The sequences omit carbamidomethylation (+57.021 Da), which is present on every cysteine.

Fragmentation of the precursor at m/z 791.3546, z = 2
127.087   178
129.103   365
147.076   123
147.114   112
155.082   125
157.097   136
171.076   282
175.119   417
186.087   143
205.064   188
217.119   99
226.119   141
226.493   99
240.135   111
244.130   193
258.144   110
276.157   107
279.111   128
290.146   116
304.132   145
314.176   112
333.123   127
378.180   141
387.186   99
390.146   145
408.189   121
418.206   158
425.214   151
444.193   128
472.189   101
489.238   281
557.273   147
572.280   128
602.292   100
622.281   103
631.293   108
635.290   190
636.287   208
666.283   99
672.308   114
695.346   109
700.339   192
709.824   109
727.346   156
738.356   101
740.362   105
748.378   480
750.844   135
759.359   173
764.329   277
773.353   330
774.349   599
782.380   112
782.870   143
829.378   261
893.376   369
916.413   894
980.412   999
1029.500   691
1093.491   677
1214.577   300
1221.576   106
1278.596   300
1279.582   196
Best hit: VGM[Oxidation]GQLSEQM[Oxidation]AQDR - almost certain
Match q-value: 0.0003
Source protein: acetyl-CoA C-acyltransferase (POT1, A0ABP0DQJ5)
Location: 175-188
Neutral mass: 1580.695 Da
Interpreted peaks:
175.119	y1
290.146	y2
418.206	y3
489.238	y4
636.287	y5
764.329	y6
893.376	y7
980.412	y8
1093.491	y9
1278.596	y11
157.097	b2
304.132	b3
602.292	b6
572.280	y5-CH4SO
700.339	y6-CH4SO
829.378	y7-CH4SO
916.413	y8-CH4SO
1029.500	y9-CH4SO
1214.577	y11-CH4SO
240.135	b3-CH4SO
425.214	b5-CH4SO
472.189	b5-NH3
672.308	b7-NH3
129.103	a2
759.359	parent-CH4SO²⁺
333.123	internal M[Oxidation]GQ
390.146	internal GM[Oxidation]GQ

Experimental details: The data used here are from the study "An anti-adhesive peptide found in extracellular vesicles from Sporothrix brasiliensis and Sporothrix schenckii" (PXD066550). The sample was sourced from Sporothrix sp. The proteins were cleaved with trypsin. The fragmentation method was HCD, and the measurements were made on Orbitrap Exploris 480.